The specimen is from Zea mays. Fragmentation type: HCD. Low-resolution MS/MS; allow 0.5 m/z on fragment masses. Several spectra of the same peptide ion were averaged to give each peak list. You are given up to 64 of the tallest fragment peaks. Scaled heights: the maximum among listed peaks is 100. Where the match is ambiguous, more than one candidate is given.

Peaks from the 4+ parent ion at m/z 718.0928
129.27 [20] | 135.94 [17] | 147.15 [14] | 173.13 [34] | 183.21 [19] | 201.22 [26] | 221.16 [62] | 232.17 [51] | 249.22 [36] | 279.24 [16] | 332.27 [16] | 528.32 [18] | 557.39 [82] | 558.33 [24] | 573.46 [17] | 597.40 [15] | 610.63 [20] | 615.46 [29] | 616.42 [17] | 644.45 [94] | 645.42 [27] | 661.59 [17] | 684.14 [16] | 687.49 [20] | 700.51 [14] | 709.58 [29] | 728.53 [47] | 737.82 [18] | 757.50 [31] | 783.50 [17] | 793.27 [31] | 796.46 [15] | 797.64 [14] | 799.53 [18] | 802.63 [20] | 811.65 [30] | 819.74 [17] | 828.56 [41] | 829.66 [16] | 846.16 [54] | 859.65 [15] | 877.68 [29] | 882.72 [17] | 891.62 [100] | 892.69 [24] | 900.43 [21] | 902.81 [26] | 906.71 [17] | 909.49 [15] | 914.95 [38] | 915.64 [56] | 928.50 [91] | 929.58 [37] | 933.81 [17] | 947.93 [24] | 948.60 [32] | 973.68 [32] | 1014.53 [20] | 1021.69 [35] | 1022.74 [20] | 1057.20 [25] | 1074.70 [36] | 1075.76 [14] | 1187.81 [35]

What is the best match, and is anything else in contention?
SLEELHSLPDHDTFC(+57.02)LM(+15.99)ALSPLDGR
P(correct): 99%

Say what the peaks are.
y2 +GR = 232.17; y5 +PLD = 557.39; y5^2 = 279.24; y6 +S = 644.45; y7 +L = 757.50; y8 +A = 828.56; y24^3 = 928.50; b2 +SL = 201.22; b6 = 709.58; b7 +S = 796.46; b8 +L = 909.49; b12^2 = 687.49; b13^2 +T = 737.82; b14^2 +F = 811.65; b15^2 +C(+57.02) = 891.62; b16^2 +L = 947.93; b17^2 +M(+15.99) = 1021.69; b18^2 +A = 1057.20; b2-H2O = 183.21; b14-H2O^2 = 802.63; a2 = 173.13; y5 iso1 = 558.33; y6 iso1 = 645.42; y8 iso1 = 829.66

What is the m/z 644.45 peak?
The ion y6 gives the peak at m/z 644.45; it corresponds to the last 6 residues (SPLDGR), charge 1+.

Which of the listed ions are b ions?
b2, b6, b7, b8, b12, b13, b14, b15, b16, b17 and b18.

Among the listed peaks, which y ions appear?
y2, y5, y6, y7, y8 and y24.

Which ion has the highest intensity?
m/z 891.62 is b15^2: the first 15 residues (SLEELHSLPDHDTFC), charge 2+.